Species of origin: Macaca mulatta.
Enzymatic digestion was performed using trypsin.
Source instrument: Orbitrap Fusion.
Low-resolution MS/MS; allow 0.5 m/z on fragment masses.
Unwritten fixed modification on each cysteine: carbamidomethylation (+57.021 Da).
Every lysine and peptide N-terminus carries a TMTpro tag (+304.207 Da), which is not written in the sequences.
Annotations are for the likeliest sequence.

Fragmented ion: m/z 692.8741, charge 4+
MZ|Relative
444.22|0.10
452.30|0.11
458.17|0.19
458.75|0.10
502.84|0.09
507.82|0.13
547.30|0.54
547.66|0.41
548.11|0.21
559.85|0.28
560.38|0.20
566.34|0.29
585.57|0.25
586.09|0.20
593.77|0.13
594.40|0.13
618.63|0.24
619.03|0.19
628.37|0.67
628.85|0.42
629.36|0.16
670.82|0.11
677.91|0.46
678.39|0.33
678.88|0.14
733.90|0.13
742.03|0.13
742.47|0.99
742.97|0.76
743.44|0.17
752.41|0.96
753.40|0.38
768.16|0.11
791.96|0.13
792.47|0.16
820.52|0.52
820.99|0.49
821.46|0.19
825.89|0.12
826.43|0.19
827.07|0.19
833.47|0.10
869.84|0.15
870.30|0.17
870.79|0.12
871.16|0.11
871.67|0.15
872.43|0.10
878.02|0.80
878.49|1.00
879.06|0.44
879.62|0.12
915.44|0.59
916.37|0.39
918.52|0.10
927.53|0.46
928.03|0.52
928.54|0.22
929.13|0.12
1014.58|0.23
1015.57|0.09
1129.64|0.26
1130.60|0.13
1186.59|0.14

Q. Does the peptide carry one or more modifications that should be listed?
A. No reportable modification.

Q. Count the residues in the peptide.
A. Its length is 18 residues.

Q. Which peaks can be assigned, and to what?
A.
452.30,b1
502.84,y6++
547.30,y12+++
559.85,y7++
566.34,b2
628.37,y8++
677.91,y9++
742.47,y10++
752.41,b3
753.40,b3 iso1
791.96,y11++
820.52,y12++
825.89,b11++
878.02,y13++
915.44,b4
916.37,b4 iso1
918.52,b13++ or y14-H2O++
927.53,y14++
1014.58,b5
1015.57,b5 iso1
1129.64,b6
1130.60,b6 iso1
1186.59,b7

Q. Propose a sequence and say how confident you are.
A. FNWYVDGVEVHNAQTKPR
Match confidence: confident

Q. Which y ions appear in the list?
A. y6, y7, y8, y9, y10, y11, y12, y13 and y14.